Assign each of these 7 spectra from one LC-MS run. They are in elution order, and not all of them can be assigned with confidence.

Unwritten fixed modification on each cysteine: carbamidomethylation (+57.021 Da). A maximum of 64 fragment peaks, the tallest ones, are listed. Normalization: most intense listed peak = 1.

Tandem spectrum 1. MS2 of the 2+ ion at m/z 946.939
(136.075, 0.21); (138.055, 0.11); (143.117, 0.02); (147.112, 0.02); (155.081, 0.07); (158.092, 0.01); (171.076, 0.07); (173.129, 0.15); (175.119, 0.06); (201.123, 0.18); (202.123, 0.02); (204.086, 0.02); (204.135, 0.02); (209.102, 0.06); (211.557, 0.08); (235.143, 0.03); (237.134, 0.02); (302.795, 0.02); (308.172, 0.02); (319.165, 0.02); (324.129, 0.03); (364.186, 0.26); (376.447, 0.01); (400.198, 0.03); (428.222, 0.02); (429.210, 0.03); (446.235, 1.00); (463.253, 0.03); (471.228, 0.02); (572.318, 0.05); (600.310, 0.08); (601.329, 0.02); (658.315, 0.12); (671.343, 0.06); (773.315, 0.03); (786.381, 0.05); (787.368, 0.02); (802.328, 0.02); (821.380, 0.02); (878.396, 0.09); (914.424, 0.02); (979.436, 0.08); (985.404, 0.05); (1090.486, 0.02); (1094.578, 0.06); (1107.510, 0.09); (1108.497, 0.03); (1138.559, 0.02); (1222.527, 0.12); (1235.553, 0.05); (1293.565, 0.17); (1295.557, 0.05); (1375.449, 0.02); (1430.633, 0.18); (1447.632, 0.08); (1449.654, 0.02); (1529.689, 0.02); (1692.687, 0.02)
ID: TVYVHAN[Deamidated]QTGYPDPSSR - 0.98
Peak identities:
  446.235 y4
  364.186 b3
  136.075 Imm-Y
  201.123 b2
  1430.633 y13
  1293.565 y12
  173.129 a2
  1222.527 y11
  658.315 y6
  1107.510 y10
  878.396 y8
  600.310 b5
  1447.632 b13
  979.436 y9
  209.102 internal HA
  671.343 b6
  175.119 y1
  786.381 b7
  572.318 a5
  1235.553 b11
  463.253 b4
  429.210 y4-NH3
  324.129 internal HAN[Deamidated]
  400.198 internal YVH
  914.424 b8
  821.380 y7
  1529.689 y14
  428.222 y4-H2O
  237.134 internal VH
  1090.486 y10-NH3
  308.172 internal VHA
  158.092 y1-NH3

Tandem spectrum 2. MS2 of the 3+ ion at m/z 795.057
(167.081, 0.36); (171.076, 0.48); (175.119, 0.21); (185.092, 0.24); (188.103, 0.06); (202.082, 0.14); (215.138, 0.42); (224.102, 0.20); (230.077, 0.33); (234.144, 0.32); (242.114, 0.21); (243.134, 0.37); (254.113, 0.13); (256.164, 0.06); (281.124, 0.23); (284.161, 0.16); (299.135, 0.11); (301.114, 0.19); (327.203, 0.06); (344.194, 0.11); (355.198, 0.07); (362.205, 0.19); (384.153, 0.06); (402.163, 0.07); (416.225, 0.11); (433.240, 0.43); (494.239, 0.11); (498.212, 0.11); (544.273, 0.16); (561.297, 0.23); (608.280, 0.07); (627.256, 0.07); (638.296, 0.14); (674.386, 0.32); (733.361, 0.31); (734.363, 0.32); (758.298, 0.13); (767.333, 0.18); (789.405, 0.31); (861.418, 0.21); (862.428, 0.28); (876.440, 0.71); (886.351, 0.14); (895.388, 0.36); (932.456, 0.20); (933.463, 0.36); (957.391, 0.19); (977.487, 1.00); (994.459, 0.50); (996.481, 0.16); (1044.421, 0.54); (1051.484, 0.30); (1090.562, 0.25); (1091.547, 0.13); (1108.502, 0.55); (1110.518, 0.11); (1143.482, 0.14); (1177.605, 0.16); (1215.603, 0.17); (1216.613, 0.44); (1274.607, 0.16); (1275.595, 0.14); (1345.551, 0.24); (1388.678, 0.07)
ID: N[Deamidated]NATVHEQVGGPSLTSDLQAQSK via the M+1 peak - 0.50 / NN[Deamidated]ATVHEQVGGPSLTSDLQAQSK via the M+1 peak - 0.40
Peak identities, taking the likeliest candidate:
  977.487 y9
  876.440 y8
  1108.502 b11
  994.459 b9
  433.240 y4
  215.138 internal LT
  895.388 b8
  167.081 internal PS-H2O
  230.077 b2
  234.144 y2
  674.386 y6
  789.405 y7
  1051.484 b10
  1090.562 y10
  185.092 internal PS
  561.297 y5
  242.114 internal GPS
  932.456 y18-H2O^2+
  224.102 internal GPS-H2O
  301.114 b3
  362.205 y3
  767.333 b7
  1177.605 y11
  544.273 y5-NH3
  202.082 a2
  638.296 b6
  299.135 internal GGPS
  344.194 y3-H2O
  494.239 internal VHEQ
  355.198 internal GPSL
  402.163 b4
  384.153 b4-H2O

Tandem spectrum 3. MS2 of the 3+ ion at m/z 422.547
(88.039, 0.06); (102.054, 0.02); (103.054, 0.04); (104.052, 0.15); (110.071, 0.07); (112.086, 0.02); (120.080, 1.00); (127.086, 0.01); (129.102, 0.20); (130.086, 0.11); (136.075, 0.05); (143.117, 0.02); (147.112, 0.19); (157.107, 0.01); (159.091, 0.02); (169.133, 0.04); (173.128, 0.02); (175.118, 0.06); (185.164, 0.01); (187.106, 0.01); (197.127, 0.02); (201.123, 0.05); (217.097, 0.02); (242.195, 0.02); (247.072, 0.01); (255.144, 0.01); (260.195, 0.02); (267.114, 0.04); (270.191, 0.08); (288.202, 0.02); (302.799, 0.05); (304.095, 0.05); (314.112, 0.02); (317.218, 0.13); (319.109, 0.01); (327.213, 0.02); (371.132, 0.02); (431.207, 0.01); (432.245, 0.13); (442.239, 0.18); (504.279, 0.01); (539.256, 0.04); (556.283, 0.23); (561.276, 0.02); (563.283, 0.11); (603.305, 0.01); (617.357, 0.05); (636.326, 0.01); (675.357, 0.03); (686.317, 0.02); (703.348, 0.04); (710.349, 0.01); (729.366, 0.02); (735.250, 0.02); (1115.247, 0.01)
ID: RIGN[Deamidated]NFMDGLK - 0.95
Peak identities:
  120.080 Imm-F
  556.283 b5
  129.102 y1-H2O
  147.112 y1
  442.239 b4
  104.052 Imm-M
  317.218 y3
  432.245 y4
  563.283 y5
  130.086 y1-NH3
  270.191 b2
  88.039 Imm-D
  304.095 internal MDG
  703.348 b6
  539.256 b5-NH3
  675.357 a6
  112.086 Imm-R-NH3
  327.213 b3
  242.195 a2
  260.195 y2
  686.317 b6-NH3
  247.072 internal MD
  127.086 b2-NH3^2+
  710.349 y6

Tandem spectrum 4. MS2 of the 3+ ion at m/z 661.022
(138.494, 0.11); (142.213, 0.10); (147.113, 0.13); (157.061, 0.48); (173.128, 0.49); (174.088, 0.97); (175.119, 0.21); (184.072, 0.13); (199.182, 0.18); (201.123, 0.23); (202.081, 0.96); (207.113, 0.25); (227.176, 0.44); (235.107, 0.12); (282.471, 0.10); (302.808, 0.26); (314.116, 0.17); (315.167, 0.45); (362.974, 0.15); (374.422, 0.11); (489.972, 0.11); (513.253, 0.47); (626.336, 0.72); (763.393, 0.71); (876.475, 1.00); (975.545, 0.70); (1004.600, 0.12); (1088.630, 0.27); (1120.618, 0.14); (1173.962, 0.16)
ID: NSFNISN[Deamidated]LLVLHLSHNR via the M+2 peak - 0.50 / NSFN[Deamidated]ISNLLVLHLSHNR via the M+2 peak - 0.35
Peak identities, taking the likeliest candidate:
  876.475 y7
  174.088 a2
  202.081 b2
  626.336 y5
  763.393 y6
  975.545 y8
  173.128 internal IS-CO
  513.253 y4
  315.167 internal NIS
  227.176 internal LL
  1088.630 y9
  207.113 internal SF-CO
  201.123 internal IS
  175.119 y1
  199.182 internal LL-CO
  184.072 b2-H2O
  235.107 internal SF

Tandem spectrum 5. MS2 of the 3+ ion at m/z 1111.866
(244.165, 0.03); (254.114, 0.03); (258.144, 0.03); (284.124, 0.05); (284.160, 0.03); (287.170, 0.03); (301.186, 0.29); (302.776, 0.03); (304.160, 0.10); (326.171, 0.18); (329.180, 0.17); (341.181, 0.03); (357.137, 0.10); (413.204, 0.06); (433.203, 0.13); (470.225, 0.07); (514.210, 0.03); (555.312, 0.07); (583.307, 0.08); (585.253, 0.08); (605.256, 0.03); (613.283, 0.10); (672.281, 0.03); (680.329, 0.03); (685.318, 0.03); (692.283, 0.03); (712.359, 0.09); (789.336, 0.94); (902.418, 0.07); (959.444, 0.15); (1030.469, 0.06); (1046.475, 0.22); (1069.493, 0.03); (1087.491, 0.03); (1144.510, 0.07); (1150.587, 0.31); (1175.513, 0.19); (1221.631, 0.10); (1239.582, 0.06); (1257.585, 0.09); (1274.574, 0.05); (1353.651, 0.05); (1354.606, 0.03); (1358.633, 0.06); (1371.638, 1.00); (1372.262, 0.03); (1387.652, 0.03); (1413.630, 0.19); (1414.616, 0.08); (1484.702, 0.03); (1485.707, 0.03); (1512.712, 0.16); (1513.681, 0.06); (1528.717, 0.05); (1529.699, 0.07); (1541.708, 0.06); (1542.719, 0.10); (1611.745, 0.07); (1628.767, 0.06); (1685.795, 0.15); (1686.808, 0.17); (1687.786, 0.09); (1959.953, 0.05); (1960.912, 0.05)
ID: ASGLPSGDLDSSGLTSTVGSGLPVESGLPSGDEER via the M+3 peak - 0.99
Peak identities:
  1371.638 y13
  789.336 y7
  301.186 a4
  1046.475 y10
  1175.513 y11
  326.171 internal PVE
  329.180 b4
  1686.808 y17 13C
  959.444 y9
  1685.795 y17
  433.203 y3
  357.137 internal PSGD
  304.160 y2
  1257.585 b14
  583.307 internal PVESGL
  585.253 internal PSGDLD
  1144.510 b13
  470.225 internal PSGDL
  1611.745 y16-NH3
  902.418 y8
  1628.767 y16
  1358.633 b15
  413.204 internal PVES
  1239.582 b14-H2O
  1528.717 b17-H2O
  1274.574 y12
  1959.953 b22
  1485.707 y14 13C
  605.256 y5
  1484.702 y14
  258.144 internal SGL
  692.283 y6
  685.318 b8
  1354.606 y13-NH3
  1069.493 b12-H2O
  1087.491 b12

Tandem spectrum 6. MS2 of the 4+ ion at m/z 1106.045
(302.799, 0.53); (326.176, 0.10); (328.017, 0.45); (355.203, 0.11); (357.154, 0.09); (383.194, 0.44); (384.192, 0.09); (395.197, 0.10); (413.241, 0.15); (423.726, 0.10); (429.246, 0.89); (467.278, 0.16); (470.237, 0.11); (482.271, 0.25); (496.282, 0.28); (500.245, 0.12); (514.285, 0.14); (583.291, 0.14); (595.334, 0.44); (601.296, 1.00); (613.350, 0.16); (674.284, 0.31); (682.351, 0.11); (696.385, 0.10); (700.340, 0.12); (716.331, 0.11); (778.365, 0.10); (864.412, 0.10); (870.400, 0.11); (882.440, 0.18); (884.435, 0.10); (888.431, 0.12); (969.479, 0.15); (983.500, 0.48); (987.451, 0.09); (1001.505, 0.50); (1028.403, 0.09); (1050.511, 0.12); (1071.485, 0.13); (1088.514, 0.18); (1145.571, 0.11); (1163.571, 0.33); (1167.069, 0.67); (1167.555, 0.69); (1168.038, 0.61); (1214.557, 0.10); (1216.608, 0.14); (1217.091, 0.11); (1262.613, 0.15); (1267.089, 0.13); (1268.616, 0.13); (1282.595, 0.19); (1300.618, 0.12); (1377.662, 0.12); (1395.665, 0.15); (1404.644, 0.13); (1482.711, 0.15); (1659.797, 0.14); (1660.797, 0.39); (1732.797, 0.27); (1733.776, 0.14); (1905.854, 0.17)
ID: LGELTVTDATPDSLSLSWTVPEGQFDHFLVQYRN[Deamidated]GDGQPK via the M+2 peak - 0.90
Peak identities:
  601.296 y6
  429.246 y4
  1167.069 y20^2+
  1001.505 b10
  983.500 b10-H2O
  595.334 b6-H2O
  383.194 internal VPEG
  1660.797 y14 13C
  496.282 b5-H2O
  1282.595 b13-H2O
  882.440 b9-H2O
  613.350 b6
  413.241 b4
  1482.711 b15-H2O
  1262.613 y11
  1216.608 y21^2+
  583.291 y6-H2O
  1659.797 y14
  514.285 b5
  1267.089 y22^2+
  1300.618 b13
  355.203 y3-NH3
  716.331 y7
  778.365 y20^3+
  696.385 b7-H2O

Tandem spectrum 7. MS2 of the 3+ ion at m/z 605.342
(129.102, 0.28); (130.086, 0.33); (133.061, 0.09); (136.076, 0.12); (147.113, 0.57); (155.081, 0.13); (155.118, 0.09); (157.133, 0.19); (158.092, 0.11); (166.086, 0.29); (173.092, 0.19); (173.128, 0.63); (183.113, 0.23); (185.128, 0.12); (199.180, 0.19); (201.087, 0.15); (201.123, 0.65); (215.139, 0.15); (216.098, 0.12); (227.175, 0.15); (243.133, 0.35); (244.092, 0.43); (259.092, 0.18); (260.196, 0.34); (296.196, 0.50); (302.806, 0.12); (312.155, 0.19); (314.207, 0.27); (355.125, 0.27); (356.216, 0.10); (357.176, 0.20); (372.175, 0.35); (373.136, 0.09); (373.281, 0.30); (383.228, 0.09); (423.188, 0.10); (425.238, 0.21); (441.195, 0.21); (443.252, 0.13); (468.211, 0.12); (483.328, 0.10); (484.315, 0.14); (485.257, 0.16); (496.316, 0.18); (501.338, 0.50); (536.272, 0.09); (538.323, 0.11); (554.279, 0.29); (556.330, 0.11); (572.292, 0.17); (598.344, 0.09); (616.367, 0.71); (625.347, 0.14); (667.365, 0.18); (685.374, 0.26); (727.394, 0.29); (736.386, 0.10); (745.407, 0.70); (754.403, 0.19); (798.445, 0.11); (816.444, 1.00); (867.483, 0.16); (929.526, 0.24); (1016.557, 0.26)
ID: LSLLEELSLAEN[Deamidated]QLLK - 0.99
Peak identities:
  816.444 y7
  616.367 y5
  745.407 y6
  201.123 b2
  173.128 a2
  147.113 y1
  501.338 y4
  296.196 b3-H2O
  244.092 internal N[Deamidated]Q
  372.175 internal LEE
  243.133 internal LE
  260.196 y2
  130.086 y1-NH3
  373.281 y3
  727.394 y6-H2O
  129.102 y1-H2O
  355.125 internal EN[Deamidated]Q-H2O
  314.207 b3
  685.374 b6
  1016.557 y9
  929.526 y8
  183.113 b2-H2O
  357.176 internal N[Deamidated]QL
  157.133 internal LA-CO
  173.092 internal AE-CO
  199.180 internal LL-CO
  259.092 internal EE
  667.365 b6-H2O
  485.257 internal LLEE
  867.483 b8-H2O
  201.087 internal AE
  215.139 internal LE-CO
  227.175 internal LL
  484.315 y4-NH3
  443.252 internal SLLE
  216.098 internal N[Deamidated]Q-CO
  185.128 internal LA
  538.323 b5-H2O
  556.330 b5
  483.328 y4-H2O
  356.216 internal LLE
  373.136 internal EN[Deamidated]Q

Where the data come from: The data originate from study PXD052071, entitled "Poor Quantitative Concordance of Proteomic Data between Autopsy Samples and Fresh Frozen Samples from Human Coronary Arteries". Organism(s): Homo sapiens. Conditions of this sample: material: left anterior descending coronary artery, proximal segment. The proteins were cleaved with trypsin. Fragmentation was carried out by HCD, with Q Exactive HF as the instrument.